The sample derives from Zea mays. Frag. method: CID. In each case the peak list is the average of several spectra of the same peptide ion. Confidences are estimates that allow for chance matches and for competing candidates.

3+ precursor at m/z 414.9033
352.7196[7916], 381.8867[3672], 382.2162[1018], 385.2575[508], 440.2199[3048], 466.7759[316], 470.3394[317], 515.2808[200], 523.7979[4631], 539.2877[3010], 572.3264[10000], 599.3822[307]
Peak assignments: y3 +PIR 385.2575, y5²⁺ +YR 352.7196, y7²⁺ +LD 466.7759, y8²⁺ +N 523.7979, y9²⁺ +P 572.3264, y9³⁺ 381.8867, b5 539.2877, y8-NH3²⁺ 515.2808, int. PNLD 440.2199, y9³⁺ 13C 382.2162
Best candidate: VPNLDYRPIR - 0.99
Mods: none
Intensity explained: 98%
Cleavages seen: 5 of 9
Residues whose order the peaks leave open: L4-D5, Y6-R7, P8-R10